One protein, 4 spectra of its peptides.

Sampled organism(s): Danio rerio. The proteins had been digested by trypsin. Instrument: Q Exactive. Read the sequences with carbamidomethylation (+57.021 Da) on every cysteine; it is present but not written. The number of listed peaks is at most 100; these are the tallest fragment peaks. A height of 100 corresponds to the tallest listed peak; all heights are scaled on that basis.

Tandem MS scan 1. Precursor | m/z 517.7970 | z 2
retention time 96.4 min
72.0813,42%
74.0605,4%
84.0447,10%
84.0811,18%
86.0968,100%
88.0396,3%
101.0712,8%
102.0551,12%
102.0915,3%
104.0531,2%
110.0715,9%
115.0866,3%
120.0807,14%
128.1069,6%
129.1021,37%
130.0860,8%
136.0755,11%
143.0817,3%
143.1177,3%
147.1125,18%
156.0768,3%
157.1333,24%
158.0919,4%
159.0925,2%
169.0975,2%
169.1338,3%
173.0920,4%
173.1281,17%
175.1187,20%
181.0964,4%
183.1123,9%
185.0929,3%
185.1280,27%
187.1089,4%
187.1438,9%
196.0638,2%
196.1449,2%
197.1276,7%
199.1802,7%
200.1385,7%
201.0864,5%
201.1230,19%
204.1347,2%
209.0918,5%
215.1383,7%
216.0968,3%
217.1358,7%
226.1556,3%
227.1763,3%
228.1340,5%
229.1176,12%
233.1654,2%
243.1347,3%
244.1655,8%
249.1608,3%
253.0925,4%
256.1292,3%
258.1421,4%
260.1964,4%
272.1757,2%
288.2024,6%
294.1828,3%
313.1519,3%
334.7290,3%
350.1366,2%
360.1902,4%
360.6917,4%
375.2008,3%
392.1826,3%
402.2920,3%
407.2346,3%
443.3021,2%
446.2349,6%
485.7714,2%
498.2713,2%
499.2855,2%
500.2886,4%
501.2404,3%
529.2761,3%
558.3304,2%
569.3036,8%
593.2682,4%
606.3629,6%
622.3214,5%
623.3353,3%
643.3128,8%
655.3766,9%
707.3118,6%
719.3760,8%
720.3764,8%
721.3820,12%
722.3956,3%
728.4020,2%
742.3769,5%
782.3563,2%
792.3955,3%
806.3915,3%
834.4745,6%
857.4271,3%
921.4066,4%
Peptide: VTLDYAKPK
Confidence: 99%
Close rivals: -
Fragment assignments: y1 at 147.1125 | y2 at 244.1655 | y4 at 443.3021 | y5 at 606.3629 | y6 at 721.3820 | y7 at 834.4745 | b2 at 201.1230 | y1-18 at 129.1021 | y1-17 at 130.0860 | y2-18 at 226.1556 | b2-18 at 183.1123 | a2 at 173.1281 | DYA internal at 350.1366 | LDY internal at 392.1826 | immonium V at 72.0813 | immonium T at 74.0605 | immonium K-17 at 84.0811 | immonium L/I at 86.0968 | immonium D at 88.0396 | immonium Y at 136.0755

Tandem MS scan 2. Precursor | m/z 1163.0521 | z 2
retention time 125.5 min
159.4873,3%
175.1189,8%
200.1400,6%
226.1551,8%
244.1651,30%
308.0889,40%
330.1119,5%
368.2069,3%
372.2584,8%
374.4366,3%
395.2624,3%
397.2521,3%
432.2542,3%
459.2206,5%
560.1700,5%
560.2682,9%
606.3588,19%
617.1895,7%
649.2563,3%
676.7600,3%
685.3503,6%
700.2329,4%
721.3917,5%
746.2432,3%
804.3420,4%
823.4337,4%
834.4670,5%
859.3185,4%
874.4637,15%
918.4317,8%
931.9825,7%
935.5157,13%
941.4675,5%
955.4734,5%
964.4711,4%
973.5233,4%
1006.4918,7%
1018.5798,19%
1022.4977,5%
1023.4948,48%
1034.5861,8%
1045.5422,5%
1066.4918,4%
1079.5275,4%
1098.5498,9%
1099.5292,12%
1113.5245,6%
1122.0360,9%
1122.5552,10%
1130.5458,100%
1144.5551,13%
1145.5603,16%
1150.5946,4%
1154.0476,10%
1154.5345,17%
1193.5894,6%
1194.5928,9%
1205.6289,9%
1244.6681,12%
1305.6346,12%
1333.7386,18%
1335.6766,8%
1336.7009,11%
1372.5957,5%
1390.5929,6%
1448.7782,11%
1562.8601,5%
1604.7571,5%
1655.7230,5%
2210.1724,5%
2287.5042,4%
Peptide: EAM[+15.9949]DDGEIDGNKVTLDYAKPK
Confidence: 99%
Close rivals: -
Fragment assignments: y2 at 244.1651 | y3 at 372.2584 | y5 at 606.3588 | y6 at 721.3917 | y7 at 834.4670 | y8 at 935.5157 | y9 at 1034.5861 | y12 at 1333.7386 | y13 at 1448.7782 | y16(2+) at 874.4637 | y17(2+) at 931.9825 | y20(2+) at 1098.5498 | b13 at 1390.5929 | y2-18 at 226.1551 | b3-18 at 330.1119 | b5-18 at 560.1700 | b6-18 at 617.1895 | b7-18 at 746.2432 | b8-18 at 859.3185 | b13-18 at 1372.5957 | precursor-18(2+) at 1154.0476 | precursor-17(2+) at 1154.5345

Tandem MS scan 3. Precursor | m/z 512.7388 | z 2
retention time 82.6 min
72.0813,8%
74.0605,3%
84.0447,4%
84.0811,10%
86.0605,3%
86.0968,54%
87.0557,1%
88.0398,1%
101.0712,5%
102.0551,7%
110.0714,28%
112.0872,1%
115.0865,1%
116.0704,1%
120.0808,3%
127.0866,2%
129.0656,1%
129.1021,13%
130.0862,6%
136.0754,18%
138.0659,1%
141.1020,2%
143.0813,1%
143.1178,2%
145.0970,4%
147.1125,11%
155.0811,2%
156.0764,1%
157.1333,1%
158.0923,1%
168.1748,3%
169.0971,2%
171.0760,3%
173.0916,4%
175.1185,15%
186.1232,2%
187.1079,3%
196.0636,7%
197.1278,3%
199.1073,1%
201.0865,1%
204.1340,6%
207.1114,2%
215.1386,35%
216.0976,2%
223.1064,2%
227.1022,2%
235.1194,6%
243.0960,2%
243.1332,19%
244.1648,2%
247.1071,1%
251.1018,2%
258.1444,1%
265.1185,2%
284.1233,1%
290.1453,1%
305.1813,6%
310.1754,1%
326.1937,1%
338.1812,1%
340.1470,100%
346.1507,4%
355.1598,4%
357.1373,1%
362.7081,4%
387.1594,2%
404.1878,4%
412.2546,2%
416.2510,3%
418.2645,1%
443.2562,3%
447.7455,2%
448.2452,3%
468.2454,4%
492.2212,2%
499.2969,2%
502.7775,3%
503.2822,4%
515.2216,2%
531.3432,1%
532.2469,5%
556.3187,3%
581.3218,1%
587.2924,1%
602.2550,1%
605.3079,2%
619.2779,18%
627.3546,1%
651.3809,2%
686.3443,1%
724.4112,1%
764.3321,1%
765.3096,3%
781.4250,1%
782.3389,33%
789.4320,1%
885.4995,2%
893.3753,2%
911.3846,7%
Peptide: LEYSQNDR
Confidence: 99%
Close rivals: -
Fragment assignments: y1 at 175.1185 | y2 at 290.1453 | y3 at 404.1878 | y4 at 532.2469 | y5 at 619.2779 | y6 at 782.3389 | y7 at 911.3846 | b2 at 243.1332 | y1-17 at 158.0923 | y3-17 at 387.1594 | y4-17 at 515.2216 | y5-17 at 602.2550 | y6-18 at 764.3321 | y6-17 at 765.3096 | y7-18 at 893.3753 | a2 at 215.1386 | immonium E-18 at 84.0447 | immonium L/I at 86.0968 | immonium N at 87.0557 | immonium D at 88.0398 | immonium Q at 101.0712 | immonium E at 102.0551 | immonium R-17 at 112.0872 | immonium Y at 136.0754

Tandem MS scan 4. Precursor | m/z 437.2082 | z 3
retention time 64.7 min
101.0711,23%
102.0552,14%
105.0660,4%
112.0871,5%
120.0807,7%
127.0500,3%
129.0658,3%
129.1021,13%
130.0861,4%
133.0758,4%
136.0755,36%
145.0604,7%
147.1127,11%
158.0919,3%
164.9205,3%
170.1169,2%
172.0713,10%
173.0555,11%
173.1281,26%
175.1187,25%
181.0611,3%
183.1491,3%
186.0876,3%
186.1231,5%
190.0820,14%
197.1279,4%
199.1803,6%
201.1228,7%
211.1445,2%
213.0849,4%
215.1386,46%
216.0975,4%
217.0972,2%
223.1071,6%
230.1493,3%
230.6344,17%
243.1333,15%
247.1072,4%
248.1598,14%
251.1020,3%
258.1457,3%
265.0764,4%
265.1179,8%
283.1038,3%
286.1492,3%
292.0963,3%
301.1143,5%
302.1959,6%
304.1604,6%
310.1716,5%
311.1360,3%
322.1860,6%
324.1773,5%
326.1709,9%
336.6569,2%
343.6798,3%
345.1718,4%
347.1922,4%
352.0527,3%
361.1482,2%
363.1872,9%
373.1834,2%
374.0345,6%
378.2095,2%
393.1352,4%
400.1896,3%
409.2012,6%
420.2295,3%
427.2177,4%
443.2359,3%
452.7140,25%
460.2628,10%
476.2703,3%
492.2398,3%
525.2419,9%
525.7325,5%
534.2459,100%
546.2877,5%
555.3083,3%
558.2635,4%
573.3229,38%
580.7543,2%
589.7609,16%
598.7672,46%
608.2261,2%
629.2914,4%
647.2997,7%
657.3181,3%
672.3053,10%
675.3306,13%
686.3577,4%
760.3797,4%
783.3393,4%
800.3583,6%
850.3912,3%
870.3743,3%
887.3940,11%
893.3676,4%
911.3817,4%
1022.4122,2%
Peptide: LEYSQNDRER
Confidence: 99%
Close rivals: -
Fragment assignments: y1 at 175.1187 | y2 at 304.1604 | y3 at 460.2628 | y3(2+) at 230.6344 | y5(2+) at 345.1718 | y6(2+) at 409.2012 | y7(2+) at 452.7140 | y8(2+) at 534.2459 | y9(2+) at 598.7672 | b2 at 243.1333 | y1-17 at 158.0919 | y2-18 at 286.1492 | y3-17 at 443.2359 | y4-17 at 558.2635 | y5-17 at 672.3053 | y5-17(2+) at 336.6569 | y6-17 at 800.3583 | y6-18(2+) at 400.1896 | y7-17 at 887.3940 | y8-18(2+) at 525.2419 | y8-17(2+) at 525.7325 | y9-18(2+) at 589.7609 | a2 at 215.1386 | SQ internal at 216.0975 | YS-28 internal at 223.1071 | YS internal at 251.1020 | immonium Q at 101.0711 | immonium E at 102.0552 | immonium R-17 at 112.0871 | immonium Y at 136.0755
Further peaks fit a co-eluting peptide: DGQPIDTK, charge 2, m/z 437.22; its peaks: y1 at 147.1127 | b2 at 173.0555 | y2 at 248.1598 | b3 at 301.1143 | y3 at 363.1872 | y4 at 476.2703 | y5 at 573.3229

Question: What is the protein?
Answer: Nucleolin (ncl, F1R6L6).

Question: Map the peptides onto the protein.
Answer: LEYSQNDR (533-540), LEYSQNDRER (533-542), EAMDDGEIDGNKVTLDYAKPK (610-630), VTLDYAKPK (622-630).

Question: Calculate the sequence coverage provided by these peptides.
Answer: 4% of the sequence (31 out of 705 residues).